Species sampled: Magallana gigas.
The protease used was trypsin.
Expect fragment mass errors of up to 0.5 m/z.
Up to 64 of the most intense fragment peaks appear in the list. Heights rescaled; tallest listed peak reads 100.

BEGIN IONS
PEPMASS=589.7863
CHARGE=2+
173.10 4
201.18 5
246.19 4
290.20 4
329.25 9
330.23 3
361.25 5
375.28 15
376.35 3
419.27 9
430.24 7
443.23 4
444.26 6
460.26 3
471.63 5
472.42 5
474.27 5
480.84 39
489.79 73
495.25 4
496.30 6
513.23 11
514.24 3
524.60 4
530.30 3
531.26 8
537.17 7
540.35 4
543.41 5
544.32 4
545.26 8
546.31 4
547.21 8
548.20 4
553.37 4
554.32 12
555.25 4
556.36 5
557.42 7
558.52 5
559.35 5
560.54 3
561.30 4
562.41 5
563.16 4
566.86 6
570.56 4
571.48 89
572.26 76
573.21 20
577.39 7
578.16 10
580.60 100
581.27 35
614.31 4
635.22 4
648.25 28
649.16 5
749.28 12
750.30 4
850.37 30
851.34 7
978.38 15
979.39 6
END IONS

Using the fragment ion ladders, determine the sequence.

In neutral form, the 2+ precursor at m/z 589.7863 has a mass of 1177.558 Da.

Series: y; read from: C-terminus; start: water plus a proton (19.018):
y2 290.20: +271.18 = a gap that fits D + R (order open)
y3 419.27: +129.07 = E
y4 547.21: +127.94 = K/Q
y5 648.25: +101.04 = T
y6 749.28: +101.03 = T
y7 850.37: +101.09 = T
y8 978.38: +128.01 = K/Q
Last y ion to whole peptide (MH+): 200.19 = a gap that fits A + E, or L/I + S, or T + V (order open)

b series, reading in from the N-terminus, initial value a proton (1.007):
b2 201.18: +200.17 = a gap that fits A + E, or L/I + S, or T + V (order open)
b3 329.25: +128.07 = K/Q
b4 430.24: +100.99 = T
b5 531.26: +101.02 = T

Sequence with mass gaps: <200.17>(K/Q)TTT(K/Q)E<271.18>.

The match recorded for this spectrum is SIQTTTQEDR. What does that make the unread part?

The gap of 200.17 is SI, calculated 200.116.
The gap of 271.18 is DR, calculated 271.128.
The whole peptide comes to 1177.557 Da, against 1177.558 measured.

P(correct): 99%
Marked peaks: a2 173.10 | b2 201.18 | y2 290.20 | b3 329.25 | y6^2+ 375.28 | y3 419.27 | b4 430.24 | y8-H2O^2+ 480.84 | y8^2+ 489.79 | b5-H2O 513.23 | y4-NH3 530.30 | b5 531.26 | y4 547.21 | y4 isotope 548.20 | p-H2O^2+ 580.60 | b6-H2O 614.31 | y5 648.25 | y5 isotope 649.16 | y6 749.28 | y6 isotope 750.30 | y7 850.37 | y7 isotope 851.34 | y8 978.38 | y8 isotope 979.39